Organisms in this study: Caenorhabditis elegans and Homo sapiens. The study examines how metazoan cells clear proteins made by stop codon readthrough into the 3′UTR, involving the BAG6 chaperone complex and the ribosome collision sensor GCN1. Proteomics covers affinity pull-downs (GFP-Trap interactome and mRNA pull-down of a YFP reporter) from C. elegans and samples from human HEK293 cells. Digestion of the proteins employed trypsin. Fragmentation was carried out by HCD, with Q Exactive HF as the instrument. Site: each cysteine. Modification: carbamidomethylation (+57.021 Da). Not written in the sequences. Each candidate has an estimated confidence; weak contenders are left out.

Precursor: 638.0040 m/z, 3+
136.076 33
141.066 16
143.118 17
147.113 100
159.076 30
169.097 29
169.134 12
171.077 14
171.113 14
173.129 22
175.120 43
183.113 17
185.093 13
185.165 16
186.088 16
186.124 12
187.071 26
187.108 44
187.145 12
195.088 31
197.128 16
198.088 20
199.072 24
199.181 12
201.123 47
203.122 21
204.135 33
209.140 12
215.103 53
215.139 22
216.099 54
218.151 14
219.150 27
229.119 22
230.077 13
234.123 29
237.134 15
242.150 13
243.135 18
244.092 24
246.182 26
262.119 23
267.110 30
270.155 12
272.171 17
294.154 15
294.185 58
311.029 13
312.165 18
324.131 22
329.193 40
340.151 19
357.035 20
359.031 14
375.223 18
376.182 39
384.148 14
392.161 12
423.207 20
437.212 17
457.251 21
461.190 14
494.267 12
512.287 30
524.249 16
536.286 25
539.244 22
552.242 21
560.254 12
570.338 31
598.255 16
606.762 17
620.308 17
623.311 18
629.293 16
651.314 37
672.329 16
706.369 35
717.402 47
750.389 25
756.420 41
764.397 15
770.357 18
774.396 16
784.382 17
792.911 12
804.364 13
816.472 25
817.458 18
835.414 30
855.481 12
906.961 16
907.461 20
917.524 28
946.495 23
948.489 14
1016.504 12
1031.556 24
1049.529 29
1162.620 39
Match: VN[Deamidated]LEGHVLTIEGHHEVK
Probability: 0.99
Modified residues: deamidation on N2 | Calculated monoisotopic mass: 1910.9850 Da | Matched intensity: 28% | Bond coverage: 13 of 16 | Protein match: Stress-induced protein 1 (sip-1, Q20363) | Protein's organism: Caenorhabditis elegans | Stretches of unproven order: E4-H6, G12-H13
Ions assigned: y1 = 147.113, y2 = 246.182, y3 = 375.223, y4 = 512.287, y6 = 706.369, y7 = 835.414, y8 = 948.489, y9 = 1049.529, y10 = 1162.620, y14 2+ = 792.911, y16 2+ = 906.961, b2 = 215.103, b6 = 651.314, b7 = 750.389, y4-H2O = 494.267, y14-NH3 2+ = 784.382, b9-H2O = 946.495, a2 = 187.108, a6 = 623.311, internal EGH = 324.131, internal LEGH = 437.212, internal EGHH = 461.190, y16 2+ 13C = 907.461